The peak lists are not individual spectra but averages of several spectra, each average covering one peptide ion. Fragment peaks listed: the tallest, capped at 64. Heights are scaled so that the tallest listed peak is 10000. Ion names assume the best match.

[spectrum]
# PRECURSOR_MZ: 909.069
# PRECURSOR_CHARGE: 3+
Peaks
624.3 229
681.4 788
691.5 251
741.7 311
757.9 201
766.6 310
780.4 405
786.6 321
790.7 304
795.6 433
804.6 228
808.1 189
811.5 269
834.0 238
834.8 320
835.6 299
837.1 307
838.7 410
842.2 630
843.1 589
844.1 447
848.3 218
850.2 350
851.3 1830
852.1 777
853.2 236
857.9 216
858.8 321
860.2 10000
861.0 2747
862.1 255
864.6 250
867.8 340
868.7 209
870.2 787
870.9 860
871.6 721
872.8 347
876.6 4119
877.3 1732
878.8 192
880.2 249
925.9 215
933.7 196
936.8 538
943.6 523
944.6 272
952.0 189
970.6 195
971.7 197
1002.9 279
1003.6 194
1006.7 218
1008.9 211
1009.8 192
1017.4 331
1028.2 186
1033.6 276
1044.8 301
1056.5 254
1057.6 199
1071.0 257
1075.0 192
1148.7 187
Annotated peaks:
681.4: y6
786.6: b15-H3PO4++
851.3: b23+++
876.6: parent-H3PO4+++
943.6: y8
944.6: y8 M+1
Peptide call: KDETAAS(ph)DC(cam)ADTPNILYVGPHQSR (45%) / KDET(ph)AASDC(cam)ADTPNILYVGPHQSR (20%) / KDETAASDC(cam)ADT(ph)PNILYVGPHQSR (15%)
The site of the modification is ambiguous.

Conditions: Taxonomy: Plasmodium falciparum. Ions fragmented via CID. Fragments were measured at unit resolution, so match them within 0.5 m/z.